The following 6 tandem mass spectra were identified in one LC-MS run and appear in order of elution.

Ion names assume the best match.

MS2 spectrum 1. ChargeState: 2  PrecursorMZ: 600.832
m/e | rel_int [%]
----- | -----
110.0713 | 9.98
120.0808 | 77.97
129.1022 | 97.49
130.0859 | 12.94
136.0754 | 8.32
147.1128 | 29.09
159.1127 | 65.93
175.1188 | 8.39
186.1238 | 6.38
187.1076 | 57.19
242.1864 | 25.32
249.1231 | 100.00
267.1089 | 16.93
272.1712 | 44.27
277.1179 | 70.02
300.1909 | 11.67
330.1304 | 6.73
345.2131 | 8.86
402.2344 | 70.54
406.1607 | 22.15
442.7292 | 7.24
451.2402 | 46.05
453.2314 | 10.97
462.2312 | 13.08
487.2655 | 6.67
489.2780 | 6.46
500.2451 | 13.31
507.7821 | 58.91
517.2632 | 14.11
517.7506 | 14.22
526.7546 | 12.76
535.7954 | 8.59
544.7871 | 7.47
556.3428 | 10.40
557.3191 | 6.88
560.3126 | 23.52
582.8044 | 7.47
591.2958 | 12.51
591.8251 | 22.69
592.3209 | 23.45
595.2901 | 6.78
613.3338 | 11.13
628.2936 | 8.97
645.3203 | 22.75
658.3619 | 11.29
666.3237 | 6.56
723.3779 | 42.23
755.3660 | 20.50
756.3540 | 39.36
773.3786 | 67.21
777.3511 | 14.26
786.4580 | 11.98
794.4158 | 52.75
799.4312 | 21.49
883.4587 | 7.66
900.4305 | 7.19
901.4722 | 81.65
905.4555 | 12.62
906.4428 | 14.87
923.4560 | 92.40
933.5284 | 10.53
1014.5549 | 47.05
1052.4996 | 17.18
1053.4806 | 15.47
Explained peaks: y1-H2O (129.1022), y1-NH3 (130.0859), y1 (147.1128), a2 (159.1127), b2 (187.1076), internal IK (242.1864), b3 (300.1909), y3 (345.2131), y4 (402.2344), y8-NH3²⁺ (442.7292), y8²⁺ (451.2402), internal KQQD (500.2451), y9²⁺ (507.7821), y5 (517.2632), b5 (556.3428), y10²⁺ (557.3191), p-H2O²⁺ (591.8251), p-NH3²⁺ (592.3209), y6-NH3 (628.2936), y6 (645.3203), y7-H2O (755.3660), y7-NH3 (756.3540), y7 (773.3786), b7 (799.4312), y8-H2O (883.4587), y8 (901.4722), y9 (1014.5549)
Hits:
  SVIKQQDGPTK 99%

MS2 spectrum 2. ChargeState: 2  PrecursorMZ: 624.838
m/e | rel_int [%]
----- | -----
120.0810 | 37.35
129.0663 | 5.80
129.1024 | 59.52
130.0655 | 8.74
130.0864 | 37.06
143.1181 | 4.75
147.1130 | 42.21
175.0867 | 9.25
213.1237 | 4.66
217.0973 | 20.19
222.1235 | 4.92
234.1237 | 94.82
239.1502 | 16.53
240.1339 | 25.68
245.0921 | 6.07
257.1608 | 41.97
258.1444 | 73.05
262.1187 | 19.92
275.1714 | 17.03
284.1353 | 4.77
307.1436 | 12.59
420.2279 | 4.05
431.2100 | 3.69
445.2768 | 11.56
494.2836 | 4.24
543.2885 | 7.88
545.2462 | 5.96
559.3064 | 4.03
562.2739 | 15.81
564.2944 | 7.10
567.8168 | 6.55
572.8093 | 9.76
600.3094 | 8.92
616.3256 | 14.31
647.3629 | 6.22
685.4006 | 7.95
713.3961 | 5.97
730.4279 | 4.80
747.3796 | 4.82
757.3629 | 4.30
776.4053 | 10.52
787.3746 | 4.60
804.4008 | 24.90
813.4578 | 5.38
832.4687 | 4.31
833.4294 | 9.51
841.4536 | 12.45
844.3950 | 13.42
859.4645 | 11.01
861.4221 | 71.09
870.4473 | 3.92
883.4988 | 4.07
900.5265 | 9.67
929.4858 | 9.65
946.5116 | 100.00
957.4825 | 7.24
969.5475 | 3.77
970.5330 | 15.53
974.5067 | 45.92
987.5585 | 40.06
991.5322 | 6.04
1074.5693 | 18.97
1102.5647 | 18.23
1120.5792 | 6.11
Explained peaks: imm F (120.0810), y1-H2O (129.1024), y1-NH3 (130.0864), y1 (147.1130), a2 (234.1237), b2-NH3 (245.0921), y2-H2O (257.1608), y2-NH3 (258.1444), b2 (262.1187), y2 (275.1714), b8²⁺ (431.2100), y4 (445.2768), y9²⁺ (494.2836), b5-NH3 (545.2462), y10-NH3²⁺ (559.3064), b5 (562.2739), y10²⁺ (567.8168), p-NH3²⁺ (616.3256), a7 (776.4053), b7-NH3 (787.3746), b7 (804.4008), a8 (833.4294), b8-NH3 (844.3950), b8 (861.4221), y8-NH3 (883.4988), y8 (900.5265), a9 (946.5116), b9-NH3 (957.4825), y9-H2O (969.5475), y9-NH3 (970.5330), b9 (974.5067), y9 (987.5585), a10 (1074.5693), b10 (1102.5647)
Hits:
  NFSGRIEGIQK 99%

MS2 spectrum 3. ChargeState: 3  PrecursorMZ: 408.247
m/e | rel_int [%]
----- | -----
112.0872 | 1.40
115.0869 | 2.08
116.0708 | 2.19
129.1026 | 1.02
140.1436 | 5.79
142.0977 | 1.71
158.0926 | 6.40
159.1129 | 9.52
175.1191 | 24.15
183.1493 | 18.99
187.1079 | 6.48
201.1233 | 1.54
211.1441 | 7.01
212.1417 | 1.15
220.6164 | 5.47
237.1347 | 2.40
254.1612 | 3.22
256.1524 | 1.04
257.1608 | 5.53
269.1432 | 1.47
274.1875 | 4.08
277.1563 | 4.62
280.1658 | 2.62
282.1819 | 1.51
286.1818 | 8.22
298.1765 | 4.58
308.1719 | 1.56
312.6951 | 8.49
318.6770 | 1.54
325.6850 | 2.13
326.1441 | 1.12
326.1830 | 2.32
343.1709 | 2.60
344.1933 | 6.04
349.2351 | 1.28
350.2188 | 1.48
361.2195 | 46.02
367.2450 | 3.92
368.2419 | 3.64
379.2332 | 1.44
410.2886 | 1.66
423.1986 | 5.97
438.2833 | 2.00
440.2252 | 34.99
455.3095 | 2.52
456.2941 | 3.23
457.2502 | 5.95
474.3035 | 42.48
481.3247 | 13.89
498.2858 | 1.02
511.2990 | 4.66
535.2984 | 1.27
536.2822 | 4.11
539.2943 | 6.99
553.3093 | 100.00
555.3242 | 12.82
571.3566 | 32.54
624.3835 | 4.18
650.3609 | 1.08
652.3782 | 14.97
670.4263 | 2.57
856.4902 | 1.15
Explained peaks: imm R-NH3 (112.0872), y1-NH3 (158.0926), internal SV-CO (159.1129), y1 (175.1191), a2 (183.1493), internal SV (187.1079), internal LS (201.1233), b2 (211.1441), internal PR (254.1612), y2-NH3 (257.1608), y2 (274.1875), b5²⁺ (277.1563), internal PLS-H2O (280.1658), y5²⁺ (286.1818), internal PLS (298.1765), internal RAD (343.1709), y3-NH3 (344.1933), b3-H2O (349.2351), b3-NH3 (350.2188), y3 (361.2195), b3 (367.2450), a4 (410.2886), b4 (438.2833), internal PRAD (440.2252), y4-H2O (456.2941), y4 (474.3035), y9-NH3²⁺ (498.2858), b5-H2O (535.2984), b5-NH3 (536.2822), internal PRADV (539.2943), b5 (553.3093), y10²⁺ (555.3242), y5 (571.3566), a6 (624.3835), b6 (652.3782), y6 (670.4263), y8 (856.4902)
Hits:
  LPRADVPLSVR 99%

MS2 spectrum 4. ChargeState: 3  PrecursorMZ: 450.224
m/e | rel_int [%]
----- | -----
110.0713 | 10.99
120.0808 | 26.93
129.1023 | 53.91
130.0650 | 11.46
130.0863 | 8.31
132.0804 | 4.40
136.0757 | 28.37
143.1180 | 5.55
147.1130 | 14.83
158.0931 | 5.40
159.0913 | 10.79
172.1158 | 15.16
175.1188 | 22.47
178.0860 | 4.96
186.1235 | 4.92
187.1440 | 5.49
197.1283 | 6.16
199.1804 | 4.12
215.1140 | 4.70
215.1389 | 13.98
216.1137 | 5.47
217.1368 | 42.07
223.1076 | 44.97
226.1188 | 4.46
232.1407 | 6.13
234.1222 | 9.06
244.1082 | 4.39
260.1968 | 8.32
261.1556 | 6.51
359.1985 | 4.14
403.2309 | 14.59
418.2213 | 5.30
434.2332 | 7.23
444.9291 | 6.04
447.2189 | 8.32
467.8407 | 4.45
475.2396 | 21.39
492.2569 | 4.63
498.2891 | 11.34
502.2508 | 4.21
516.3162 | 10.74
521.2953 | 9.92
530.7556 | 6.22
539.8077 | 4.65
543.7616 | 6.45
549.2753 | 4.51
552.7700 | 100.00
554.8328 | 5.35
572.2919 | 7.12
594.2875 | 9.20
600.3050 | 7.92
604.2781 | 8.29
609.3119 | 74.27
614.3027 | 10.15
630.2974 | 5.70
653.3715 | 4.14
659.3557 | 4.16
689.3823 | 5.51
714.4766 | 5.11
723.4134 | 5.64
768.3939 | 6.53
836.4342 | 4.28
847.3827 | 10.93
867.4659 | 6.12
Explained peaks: y1-NH3 (158.0931), imm W (159.0913), y1 (175.1188), internal IT-CO (187.1440), internal IT-H2O (197.1283), y2-NH3 (215.1140), internal IT (215.1389), internal GW-CO (216.1137), a2 (217.1368), y2 (232.1407), internal GW (244.1082), y3 (418.2213), y4 (475.2396), y8²⁺ (502.2508), y9-H2O²⁺ (543.7616), y9²⁺ (552.7700), y10-H2O²⁺ (600.3050), y5 (604.2781), y10²⁺ (609.3119), y7 (847.3827)
Hits:
  MITRGWEGWGR 99%
Probable second peptide in the scan: EIIKVDHILDR [z=3] - y3 (403.2309), y4 (516.3162), y5 (653.3715), y6 (768.3939), y7 (867.4659)

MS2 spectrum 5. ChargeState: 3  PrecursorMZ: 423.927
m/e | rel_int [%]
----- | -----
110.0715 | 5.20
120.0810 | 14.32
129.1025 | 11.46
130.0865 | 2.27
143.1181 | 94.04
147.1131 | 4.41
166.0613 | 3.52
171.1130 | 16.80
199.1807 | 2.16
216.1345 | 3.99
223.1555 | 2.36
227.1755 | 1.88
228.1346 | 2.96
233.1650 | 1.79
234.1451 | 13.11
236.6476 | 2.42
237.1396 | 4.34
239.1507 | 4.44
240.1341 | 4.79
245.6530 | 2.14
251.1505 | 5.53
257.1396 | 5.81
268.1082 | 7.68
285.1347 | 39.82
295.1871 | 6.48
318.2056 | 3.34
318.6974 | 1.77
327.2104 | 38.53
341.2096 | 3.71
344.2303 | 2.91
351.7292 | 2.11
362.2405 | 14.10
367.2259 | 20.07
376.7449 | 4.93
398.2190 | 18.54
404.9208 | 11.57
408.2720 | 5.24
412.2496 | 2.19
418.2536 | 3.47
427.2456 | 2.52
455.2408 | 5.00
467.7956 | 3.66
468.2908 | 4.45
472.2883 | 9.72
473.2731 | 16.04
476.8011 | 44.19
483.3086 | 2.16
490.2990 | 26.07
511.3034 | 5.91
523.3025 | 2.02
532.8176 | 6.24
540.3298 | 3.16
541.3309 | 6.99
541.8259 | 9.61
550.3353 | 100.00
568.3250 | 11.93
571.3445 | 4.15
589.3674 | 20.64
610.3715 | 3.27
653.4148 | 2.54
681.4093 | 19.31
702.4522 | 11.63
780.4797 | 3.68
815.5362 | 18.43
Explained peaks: imm H (110.0715), imm F (120.0810), y1-H2O (129.1025), y1-NH3 (130.0865), a2 (143.1181), y1 (147.1131), b2 (171.1130), internal LL-CO (199.1807), y2-H2O (216.1345), internal HL-CO (223.1555), internal LL (227.1755), internal VQ (228.1346), y2 (234.1451), y4-H2O²⁺ (236.6476), y4-NH3²⁺ (237.1396), y4²⁺ (245.6530), internal HL (251.1505), internal FH-CO (257.1396), internal FH (285.1347), y5²⁺ (295.1871), y8³⁺ (318.2056), b6²⁺ (341.2096), y3-H2O (344.2303), y6²⁺ (351.7292), y3 (362.2405), y9³⁺ (367.2259), internal LFH (398.2190), y10³⁺ (404.9208), y7²⁺ (408.2720), p-NH3³⁺ (418.2536), a4 (427.2456), b4 (455.2408), y8-H2O²⁺ (467.7956), y8-NH3²⁺ (468.2908), y4-H2O (472.2883), y4-NH3 (473.2731), y8²⁺ (476.8011), y4 (490.2990), internal LFHL (511.3034), a5 (540.3298), y9-H2O²⁺ (541.3309), y9-NH3²⁺ (541.8259), y9²⁺ (550.3353), b5 (568.3250), y5 (589.3674), a6 (653.4148), b6 (681.4093), y6 (702.4522), b7 (780.4797), y7 (815.5362)
Hits:
  GLFHLLVQKSK 99%

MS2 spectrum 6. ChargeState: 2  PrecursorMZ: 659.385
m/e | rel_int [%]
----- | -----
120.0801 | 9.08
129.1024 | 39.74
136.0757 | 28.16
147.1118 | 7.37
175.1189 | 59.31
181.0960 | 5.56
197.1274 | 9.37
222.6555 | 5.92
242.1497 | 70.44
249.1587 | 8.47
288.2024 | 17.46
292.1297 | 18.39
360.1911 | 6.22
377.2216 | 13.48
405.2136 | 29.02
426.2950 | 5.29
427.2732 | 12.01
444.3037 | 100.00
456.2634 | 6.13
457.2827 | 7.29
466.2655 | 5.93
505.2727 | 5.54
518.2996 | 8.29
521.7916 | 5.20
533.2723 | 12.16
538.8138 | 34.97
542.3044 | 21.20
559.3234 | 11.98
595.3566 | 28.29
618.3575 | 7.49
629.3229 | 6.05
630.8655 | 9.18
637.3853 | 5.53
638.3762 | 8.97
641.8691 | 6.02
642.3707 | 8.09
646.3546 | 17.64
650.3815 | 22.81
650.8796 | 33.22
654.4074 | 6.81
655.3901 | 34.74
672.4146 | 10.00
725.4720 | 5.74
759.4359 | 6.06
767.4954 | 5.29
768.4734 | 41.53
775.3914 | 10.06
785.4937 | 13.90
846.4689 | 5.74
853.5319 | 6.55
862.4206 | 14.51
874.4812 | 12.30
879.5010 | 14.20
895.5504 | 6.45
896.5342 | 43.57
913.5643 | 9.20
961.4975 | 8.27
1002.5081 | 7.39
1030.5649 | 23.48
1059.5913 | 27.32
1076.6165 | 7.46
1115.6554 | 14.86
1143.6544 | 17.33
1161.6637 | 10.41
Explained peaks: imm Y (136.0757), y1 (175.1189), b3 (242.1497), y2 (288.2024), internal YQ (292.1297), b4 (405.2136), y3-H2O (426.2950), y3-NH3 (427.2732), y3 (444.3037), y7²⁺ (457.2827), a5 (505.2727), internal LYQL (518.2996), b5 (533.2723), y8²⁺ (538.8138), y4-NH3 (542.3044), y4 (559.3234), y9²⁺ (595.3566), a6 (618.3575), b6-NH3 (629.3229), b6 (646.3546), p-H2O²⁺ (650.3815), p-NH3²⁺ (650.8796), y5-H2O (654.4074), y5-NH3 (655.3901), y5 (672.4146), b7 (759.4359), y6-H2O (767.4954), y6-NH3 (768.4734), y6 (785.4937), y7-H2O (895.5504), y7-NH3 (896.5342), y7 (913.5643), b9 (1030.5649), y8-NH3 (1059.5913), y8 (1076.6165), a10 (1115.6554), b10 (1143.6544)
Hits:
  GALYQLIDRIR 99%

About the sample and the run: Sample conditions: run type: standard. Note that fragmentation was by HCD. The sample consists of synthetic peptides.